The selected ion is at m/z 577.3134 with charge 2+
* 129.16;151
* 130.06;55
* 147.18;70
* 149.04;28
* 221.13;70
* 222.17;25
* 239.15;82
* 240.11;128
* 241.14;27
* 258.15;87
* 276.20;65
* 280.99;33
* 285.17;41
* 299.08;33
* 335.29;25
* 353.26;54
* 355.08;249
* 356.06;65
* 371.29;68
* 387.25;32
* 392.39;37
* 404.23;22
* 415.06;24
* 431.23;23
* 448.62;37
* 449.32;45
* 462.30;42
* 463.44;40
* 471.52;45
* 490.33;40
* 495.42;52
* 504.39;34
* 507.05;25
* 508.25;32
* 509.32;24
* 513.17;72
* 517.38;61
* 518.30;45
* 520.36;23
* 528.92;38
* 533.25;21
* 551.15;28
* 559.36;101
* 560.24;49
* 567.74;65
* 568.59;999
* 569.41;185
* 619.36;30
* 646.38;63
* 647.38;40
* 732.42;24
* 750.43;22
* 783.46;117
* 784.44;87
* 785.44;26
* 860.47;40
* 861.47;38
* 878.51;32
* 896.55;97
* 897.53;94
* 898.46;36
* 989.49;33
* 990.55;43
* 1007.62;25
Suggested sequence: Q[Deamidated]KLHELQEK
ID confidence: low
Precursor neutral mass: 1152.612 Da
Fragment annotation: 129.16 y1-H2O | 147.18 y1 | 240.11 b2-H2O | 258.15 b2 | 276.20 y2 | 353.26 b3-H2O | 371.29 b3 | 387.25 y3-NH3 | 404.23 y3 | 490.33 b4-H2O | 508.25 b4 | 517.38 y4 | 568.59 precursor-H2O^2 | 619.36 b5-H2O | 646.38 y5 | 732.42 b6-H2O | 750.43 b6 | 783.46 y6 | 860.47 b7-H2O | 896.55 y7 | 989.49 b8-H2O | 990.55 b8-NH3

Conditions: The sample derives from Homo sapiens. Conditions of this sample: material: cerebrospinal fluid. The peptides come from proteins digested with trypsin. Acquisition details: instrument Orbitrap Fusion Lumos, fragmentation HCD. Expect fragment mass errors of up to 0.5 m/z.